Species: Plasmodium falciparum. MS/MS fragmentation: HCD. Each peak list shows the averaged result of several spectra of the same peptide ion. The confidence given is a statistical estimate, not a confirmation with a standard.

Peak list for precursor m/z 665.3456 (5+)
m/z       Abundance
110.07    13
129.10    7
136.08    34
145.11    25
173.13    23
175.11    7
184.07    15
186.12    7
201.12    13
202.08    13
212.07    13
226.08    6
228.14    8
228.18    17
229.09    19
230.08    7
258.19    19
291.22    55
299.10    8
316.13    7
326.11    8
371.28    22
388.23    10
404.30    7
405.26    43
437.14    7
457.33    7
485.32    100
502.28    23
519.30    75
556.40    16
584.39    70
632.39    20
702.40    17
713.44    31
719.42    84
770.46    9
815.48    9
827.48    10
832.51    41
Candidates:
* (itraq4)-LINVEGGNNQDDNK(itraq4)YNSNNVISINNK(itraq4) 0.99
Mods: an iTRAQ 4-plex tag on the N-terminus, an iTRAQ 4-plex tag on K14 and an iTRAQ 4-plex tag on K26; Calculated mass: 3321.6915 Da; Intensity explained: 89%; Bonds covered: 13 of 25
Fragment matches:
ion	m/z
y1 +K(itraq4)	291.22
y2 +N	405.26
y3 +N	519.30
y4 +I	632.39
y5 +S	719.42
y6 +I	832.51
b1 +(itraq4)-L	258.19
b2 +I	371.28
b3 +N	485.32
b4 +V	584.39
b5 +E	713.44
b6 +G	770.46
b7 +G	827.48
y2-17	388.23
y3-17	502.28
y5-17	702.40
y6-17	815.48
a3	457.33
a4	556.40
internal IS-28	173.13
internal NS-18	184.07
internal IS	201.12
internal NS	202.08
internal IN	228.14
internal NN	229.09
internal DN	230.08
internal NSN	316.13
Imm-Y	136.08
intact tag	145.11